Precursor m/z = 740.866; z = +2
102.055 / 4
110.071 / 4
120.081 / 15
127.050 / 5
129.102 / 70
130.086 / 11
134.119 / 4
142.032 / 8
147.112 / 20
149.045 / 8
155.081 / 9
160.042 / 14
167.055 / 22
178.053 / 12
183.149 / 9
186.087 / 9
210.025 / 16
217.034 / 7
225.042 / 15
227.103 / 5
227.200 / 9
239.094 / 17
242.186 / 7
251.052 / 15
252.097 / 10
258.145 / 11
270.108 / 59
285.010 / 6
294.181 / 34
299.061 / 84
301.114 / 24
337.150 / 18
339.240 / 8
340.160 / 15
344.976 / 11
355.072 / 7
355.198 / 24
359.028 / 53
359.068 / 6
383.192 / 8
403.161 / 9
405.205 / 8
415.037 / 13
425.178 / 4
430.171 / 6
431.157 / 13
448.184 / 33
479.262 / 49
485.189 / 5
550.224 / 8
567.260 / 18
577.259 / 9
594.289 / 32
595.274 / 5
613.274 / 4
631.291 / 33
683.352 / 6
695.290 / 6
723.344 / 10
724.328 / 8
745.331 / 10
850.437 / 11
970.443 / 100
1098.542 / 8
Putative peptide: DGPLKPQNPEEEK (very high, 99%)
Chemical formula: C63H101N17O24 | Cleavages seen: 7 of 12 | Source protein: Zinc transporter SLC39A7 (Slc39a7, Q6MGB4) | Organism: Rattus norvegicus
Ion assignments: 102.06 = immonium E, 129.10 = y1-H2O, 130.09 = y1-NH3, 147.11 = y1, 252.10 = b3-H2O, 258.15 = y2-H2O, 270.11 = b3, 339.24 = int(PLK), 340.16 = int(PQN), 355.20 = a4, 383.19 = b4, 485.19 = int(PEEE), 594.29 = b11-H2O++, 613.27 = y5-H2O, 631.29 = y5, 683.35 = y12++, 745.33 = y6, 850.44 = b8, 970.44 = y8, 1098.54 = y9

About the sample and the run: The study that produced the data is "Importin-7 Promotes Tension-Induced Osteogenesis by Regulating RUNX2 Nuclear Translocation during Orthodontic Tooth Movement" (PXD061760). The sample material stems from Rattus norvegicus. The study asks how the nuclear transport receptor importin-7 (IPO7) promotes tension-induced osteogenesis during orthodontic tooth movement. Rat bone marrow mesenchymal stem cells (BMSCs) under cyclic tensile strain were lysed, IPO7 was immunoprecipitated with an IgG control, and the co-precipitated proteins were identified by LC-MS/MS. Experimental condition: material: bone marrow mesenchymal stem cells (lysate); pull-down: anti-IPO7 antibody; extract: immunoprecipitate. Cleavage enzyme: trypsin. Measurements were performed with Q Exactive as the instrument. These are deconvoluted peaks, so an ion of higher charge, the precursor included, can appear at its 1+ m/z.